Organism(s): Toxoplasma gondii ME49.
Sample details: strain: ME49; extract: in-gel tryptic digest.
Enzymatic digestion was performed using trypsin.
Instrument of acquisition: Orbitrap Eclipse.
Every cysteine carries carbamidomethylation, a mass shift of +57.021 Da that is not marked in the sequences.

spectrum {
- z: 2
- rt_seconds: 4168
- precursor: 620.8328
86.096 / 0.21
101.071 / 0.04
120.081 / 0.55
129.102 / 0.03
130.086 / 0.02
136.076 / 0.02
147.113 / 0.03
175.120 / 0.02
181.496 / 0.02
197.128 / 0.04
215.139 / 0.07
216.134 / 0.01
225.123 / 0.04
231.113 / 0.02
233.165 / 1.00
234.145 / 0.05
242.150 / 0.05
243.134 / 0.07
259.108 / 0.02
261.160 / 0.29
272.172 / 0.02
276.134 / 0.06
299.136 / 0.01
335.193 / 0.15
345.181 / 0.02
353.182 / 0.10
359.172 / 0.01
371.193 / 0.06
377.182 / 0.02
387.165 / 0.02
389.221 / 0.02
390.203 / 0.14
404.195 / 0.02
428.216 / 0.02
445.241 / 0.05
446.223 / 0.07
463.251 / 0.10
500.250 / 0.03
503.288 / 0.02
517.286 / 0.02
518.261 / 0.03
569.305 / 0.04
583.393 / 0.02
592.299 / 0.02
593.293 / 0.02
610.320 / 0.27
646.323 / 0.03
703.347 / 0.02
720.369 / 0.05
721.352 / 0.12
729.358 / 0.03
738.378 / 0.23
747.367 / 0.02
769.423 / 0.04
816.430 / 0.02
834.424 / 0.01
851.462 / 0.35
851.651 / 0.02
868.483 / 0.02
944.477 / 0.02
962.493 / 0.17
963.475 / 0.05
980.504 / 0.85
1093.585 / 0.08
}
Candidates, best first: {"FIELQFQTSK": "confident"}
Molecular formula: C58H89N13O17
Share of listed intensity explained: 91%
Backbone bonds with an ion: 9 of 9
Protein: Myosin F (TGME49_278870, A0A125YRU2)
Measured neutral mass: 1239.651 Da
Order not shown by the fragments: none
Explained peaks: {"immonium L/I": 86.10, "immonium Q": 101.07, "immonium F": 120.08, "y1-H2O": 129.10, "y1-NH3": 130.09, "y1": 147.11, "internal IE-CO": 215.14, "y2-H2O": 216.13, "internal IE-H2O": 225.12, "a2": 233.17, "y2": 234.15, "internal LQ": 242.15, "internal IE": 243.13, "b2": 261.16, "internal QF": 276.13, "y3": 335.19, "internal ELQ-H2O": 353.18, "internal FQT-H2O": 359.17, "internal ELQ": 371.19, "internal FQT": 377.18, "internal LQF": 389.22, "b3": 390.20, "internal QFQ": 404.20, "y4-H2O": 445.24, "y4-NH3": 446.22, "y4": 463.25, "b4": 503.29, "internal ELQF": 518.26, "y5-NH3": 593.29, "y5": 610.32, "y6-H2O": 720.37, "y6-NH3": 721.35, "y6": 738.38, "y7": 851.46, "y8-H2O": 962.49, "y8-NH3": 963.48, "y8": 980.50, "y9": 1093.59}